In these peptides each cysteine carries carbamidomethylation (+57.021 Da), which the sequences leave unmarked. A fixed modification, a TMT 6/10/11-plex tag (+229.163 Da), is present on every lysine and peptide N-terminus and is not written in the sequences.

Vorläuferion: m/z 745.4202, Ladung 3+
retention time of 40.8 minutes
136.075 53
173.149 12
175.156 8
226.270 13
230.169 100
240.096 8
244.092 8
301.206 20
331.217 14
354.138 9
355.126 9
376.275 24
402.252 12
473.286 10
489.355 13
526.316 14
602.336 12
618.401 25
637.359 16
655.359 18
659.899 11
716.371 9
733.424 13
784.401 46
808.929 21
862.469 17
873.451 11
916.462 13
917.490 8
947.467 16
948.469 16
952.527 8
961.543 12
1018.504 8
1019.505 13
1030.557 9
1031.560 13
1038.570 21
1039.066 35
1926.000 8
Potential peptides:
#1 TAAENAEKVEDELK (almost certain)
Modifications: only the fixed ones
Bond coverage: 12 of 13
Protein: Leucine-rich repeat flightless-interacting protein 2 (LRRFIP2, Q9Y608)
Location: 663-676
Measured neutral mass: 2233.239 Da
Order taken from the database: A6-E7
Explained peaks:
- y1+, 376.275
- y2+, 489.355
- y3+, 618.401
- y4+, 733.424
- y5+, 862.469
- y6+, 961.543
- y7++, 659.899
- y13++, 952.527
- b1+, 331.217
- b2+, 402.252
- b3+, 473.286
- b4+, 602.336
- b5+, 716.371
- b7+, 916.462
- b8++, 637.359
- b11++, 808.929
- b12++, 873.451
- intact tag, 230.169

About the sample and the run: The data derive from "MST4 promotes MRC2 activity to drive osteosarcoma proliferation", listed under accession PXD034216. Origin (species): Homo sapiens. The sample: strain: SaOS-2; material: osteosarcoma cells; tmt mix: MST4 overexpression and empty vector control, three replicates each. The protease here was trypsin. MS instrument: Orbitrap Fusion | fragmentation: HCD.